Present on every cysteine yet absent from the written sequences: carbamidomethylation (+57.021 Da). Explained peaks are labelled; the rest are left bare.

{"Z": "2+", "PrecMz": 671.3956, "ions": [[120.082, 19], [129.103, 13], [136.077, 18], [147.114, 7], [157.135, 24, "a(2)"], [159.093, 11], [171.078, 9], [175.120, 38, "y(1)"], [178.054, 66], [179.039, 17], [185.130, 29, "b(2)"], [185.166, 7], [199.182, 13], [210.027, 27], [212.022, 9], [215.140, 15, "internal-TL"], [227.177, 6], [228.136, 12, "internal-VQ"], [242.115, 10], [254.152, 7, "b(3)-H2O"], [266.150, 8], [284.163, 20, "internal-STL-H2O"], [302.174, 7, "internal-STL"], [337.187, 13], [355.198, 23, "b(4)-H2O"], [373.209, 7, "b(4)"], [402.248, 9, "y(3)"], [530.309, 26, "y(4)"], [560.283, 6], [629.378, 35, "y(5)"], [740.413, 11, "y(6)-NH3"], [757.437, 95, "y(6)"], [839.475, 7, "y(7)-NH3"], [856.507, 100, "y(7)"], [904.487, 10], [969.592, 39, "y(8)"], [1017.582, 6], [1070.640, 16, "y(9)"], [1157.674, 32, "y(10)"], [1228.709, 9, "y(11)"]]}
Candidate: LASTLVQVQQVR
Posterior probability: 0.99
Not ruled out: nothing close
PTMs: none | Calculated monoisotopic mass: 1340.7776 Da | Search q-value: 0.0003 | Measured neutral mass: 1340.777 Da

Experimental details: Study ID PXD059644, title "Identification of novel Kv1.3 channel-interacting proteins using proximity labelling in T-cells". Derived from Homo sapiens. Sample details: strain: Jurkat clone E6-1; material: cells; medium: RPMI-1640 with 10% FBS. Protease for the digest: trypsin. Which instrument? Q Exactive. Fragment peaks have been charge-reduced to 1+ wherever their charge could be determined.